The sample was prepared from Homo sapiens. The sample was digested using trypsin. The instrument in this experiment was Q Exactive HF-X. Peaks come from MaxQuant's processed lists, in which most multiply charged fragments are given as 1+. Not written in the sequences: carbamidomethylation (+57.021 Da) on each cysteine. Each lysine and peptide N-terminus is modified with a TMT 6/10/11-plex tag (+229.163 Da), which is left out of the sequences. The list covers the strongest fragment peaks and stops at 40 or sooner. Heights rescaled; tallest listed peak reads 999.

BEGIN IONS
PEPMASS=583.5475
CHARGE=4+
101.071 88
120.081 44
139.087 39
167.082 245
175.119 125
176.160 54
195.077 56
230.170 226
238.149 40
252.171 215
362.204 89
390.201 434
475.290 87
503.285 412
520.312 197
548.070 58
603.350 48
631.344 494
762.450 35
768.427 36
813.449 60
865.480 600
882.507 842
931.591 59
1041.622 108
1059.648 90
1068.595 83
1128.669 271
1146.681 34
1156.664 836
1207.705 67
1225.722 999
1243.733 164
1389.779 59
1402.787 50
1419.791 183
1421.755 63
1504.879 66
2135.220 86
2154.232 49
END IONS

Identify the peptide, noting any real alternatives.
1. CLQLS(ph)PPS(ph)QSKLAQR | 98%

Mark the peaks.
1225.72 → y(9)-H3PO4
631.34 → b(3)
390.20 → b(1)
503.29 → b(2)
1128.67 → y(8)-H3PO4
230.17 → intact tag
175.12 → y(1)
1059.65 → y(7)
362.20 → a(1)
101.07 → imm(Q)
475.29 → a(2)
813.45 → b(5)-H3PO4
931.59 → y(6)
603.35 → a(3)

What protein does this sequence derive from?
MAP kinase-interacting serine/threonine-protein kinase 2 (MKNK2, Q9HBH9), residues 433 to 447.

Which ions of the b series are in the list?
b1, b2 and b3.